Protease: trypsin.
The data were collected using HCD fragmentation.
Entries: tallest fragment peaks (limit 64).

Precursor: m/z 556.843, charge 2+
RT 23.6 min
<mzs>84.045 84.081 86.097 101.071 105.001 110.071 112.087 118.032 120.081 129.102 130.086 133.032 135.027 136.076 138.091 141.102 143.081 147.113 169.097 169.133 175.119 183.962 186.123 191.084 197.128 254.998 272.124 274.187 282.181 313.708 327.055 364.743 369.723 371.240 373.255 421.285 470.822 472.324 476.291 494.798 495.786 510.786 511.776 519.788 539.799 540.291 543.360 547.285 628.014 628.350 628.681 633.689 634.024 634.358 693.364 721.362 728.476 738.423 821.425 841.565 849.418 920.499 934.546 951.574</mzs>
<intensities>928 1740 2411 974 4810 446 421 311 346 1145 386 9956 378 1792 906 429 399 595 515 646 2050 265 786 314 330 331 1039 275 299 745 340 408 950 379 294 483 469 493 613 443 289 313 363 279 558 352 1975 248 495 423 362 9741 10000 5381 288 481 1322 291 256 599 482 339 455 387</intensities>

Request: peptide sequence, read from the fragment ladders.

The uncharged mass of the precursor at m/z 556.843 (2+) is 1111.671 Da.

y series, reading in from the C-terminus, initial value water plus a proton (19.018):
y1 175.119: +156.101 = R
y2 274.187: +99.068 = V
y3 373.255: +99.068 = V
y4 472.324: +99.069 = V
y5 543.360: +71.036 = A
y6 728.476: +185.116 = K(+57.02)
y7 841.565: +113.089 = L/I
Subtracting the last y ion from MH+: 271.11 = tentatively D + R, order unknown

Sequence with mass gaps: {271.11}LK(cam)AVVVR. L stands for leucine or isoleucine, which have the same mass.

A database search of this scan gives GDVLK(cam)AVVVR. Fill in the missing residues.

- GDV: calculated 271.117, observed 271.11
The peptide's calculated mass is 1111.671 Da.

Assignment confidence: strong, 90%
Identified fragments:
86.097: imm L/I
112.087: imm R-17
175.119: y1
272.124: b3
274.187: y2
364.743: y6^2
373.255: y3
421.285: y7^2
470.822: y8^2
472.324: y4
543.360: y5
728.476: y6
841.565: y7